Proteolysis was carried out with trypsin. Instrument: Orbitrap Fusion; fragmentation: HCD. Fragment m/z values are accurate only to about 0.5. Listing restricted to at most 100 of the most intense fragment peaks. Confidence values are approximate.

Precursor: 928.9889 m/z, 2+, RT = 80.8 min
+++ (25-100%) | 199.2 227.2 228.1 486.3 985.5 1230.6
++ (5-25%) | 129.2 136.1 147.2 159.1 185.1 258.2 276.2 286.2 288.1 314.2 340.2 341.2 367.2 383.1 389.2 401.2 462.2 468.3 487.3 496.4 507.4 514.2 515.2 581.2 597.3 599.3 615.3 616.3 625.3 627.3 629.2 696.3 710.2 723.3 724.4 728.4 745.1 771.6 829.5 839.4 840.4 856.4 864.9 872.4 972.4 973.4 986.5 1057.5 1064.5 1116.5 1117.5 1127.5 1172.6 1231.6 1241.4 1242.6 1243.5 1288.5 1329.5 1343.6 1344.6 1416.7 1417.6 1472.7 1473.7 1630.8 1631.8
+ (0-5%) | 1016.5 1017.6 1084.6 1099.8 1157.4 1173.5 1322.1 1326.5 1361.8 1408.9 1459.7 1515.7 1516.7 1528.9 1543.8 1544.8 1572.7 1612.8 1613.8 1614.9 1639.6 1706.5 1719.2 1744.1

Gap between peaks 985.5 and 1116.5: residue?
Gap 131.0: methionine (M), residue mass 131.0.

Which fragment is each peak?
129.2 (y1-H2O+); 147.2 (y1+); 199.2 (a2+); 227.2 (b2+); 258.2 (y2-H2O+); 276.2 (y2+); 286.2 (a3+); 314.2 (b3+); 367.2 (b4-H2O+); 389.2 (y3+); 468.3 (y4-H2O+); 486.3 (y4+); 487.3 (y4+ iso1); 496.4 (b5-H2O+); 514.2 (b5+); 597.3 (y5-H2O+); 599.3 (a6+); 615.3 (y5+); 627.3 (b6+); 723.3 (b7-H2O+); 728.4 (y6+); 839.4 (y7-NH3+); 856.4 (y7+); 985.5 (y8+); 986.5 (y8+ iso1); 1116.5 (y9+); 1117.5 (y9+ iso1); 1230.6 (y10+); 1231.6 (y10+ iso1); 1242.6 (b11+); 1243.5 (b11+ iso1); 1343.6 (y11+); 1344.6 (y11+ iso1); 1472.7 (y12+); 1473.7 (y12+ iso1); 1543.8 (y13+); 1544.8 (y13+ iso1); 1612.8 (y14-H2O+); 1613.8 (y14-NH3+); 1614.9 (y14-NH3+ iso1); 1630.8 (y14+)

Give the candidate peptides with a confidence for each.
#1 LLSAELNMEQLEPLEK [99%]

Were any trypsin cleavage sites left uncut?
Missed cleavages: none.

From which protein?
Protein FAM98B (XELAEV_18039986mg, A0A974C8U3), residues 180 to 195.

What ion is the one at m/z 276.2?
The peak at m/z 276.2 is y2+: the last 2 residues (EK), charge 1+.

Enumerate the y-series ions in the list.
y1, y2, y3, y4, y5, y6, y7, y8, y9, y10, y11, y12, y13 and y14.